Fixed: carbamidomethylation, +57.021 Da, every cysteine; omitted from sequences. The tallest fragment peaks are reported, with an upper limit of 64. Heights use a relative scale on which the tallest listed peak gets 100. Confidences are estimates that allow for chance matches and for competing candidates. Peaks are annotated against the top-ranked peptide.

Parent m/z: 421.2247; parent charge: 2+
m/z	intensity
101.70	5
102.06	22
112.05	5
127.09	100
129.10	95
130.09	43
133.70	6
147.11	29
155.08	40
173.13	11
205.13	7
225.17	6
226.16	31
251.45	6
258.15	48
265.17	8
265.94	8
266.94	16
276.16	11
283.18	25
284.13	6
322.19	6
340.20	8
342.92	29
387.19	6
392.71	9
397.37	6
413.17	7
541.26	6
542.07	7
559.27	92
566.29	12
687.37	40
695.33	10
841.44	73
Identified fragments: 147.11 = y1; 276.16 = y2; 559.27 = y5; 687.37 = y6; 392.71 = y7²⁺; 155.08 = b2; 283.18 = b3; 340.20 = b4; 566.29 = b6; 695.33 = b7; 129.10 = y1-H2O; 130.09 = y1-NH3; 258.15 = y2-H2O; 387.19 = y3-H2O; 541.26 = y5-H2O; 265.17 = b3-H2O; 322.19 = b4-H2O; 127.09 = a2; 841.44 = precursor; 226.16 = int PK; 284.13 = int GPE; 413.17 = int GPEE; 102.06 = E immonium
Potential peptides:
  GPKGPEEK (prob. 99%)
Mods: none; Molecular formula: C36H60N10O13; Mass error: +0.8 ppm; Explained intensity: 87%; Species: Homo sapiens

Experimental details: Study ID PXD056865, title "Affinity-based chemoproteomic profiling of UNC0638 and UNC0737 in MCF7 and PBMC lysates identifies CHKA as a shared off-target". This sample is of Homo sapiens origin. Experimental condition: strain: MCF7; material: whole cell lysate; extract: affinity pull-down on immobilised UNC0965 (biotinylated UNC0638). Digestion was done with trypsin. The instrument in this experiment was Q Exactive. Fragment m/z values are singly charged equivalents where a charge could be assigned, and as recorded otherwise.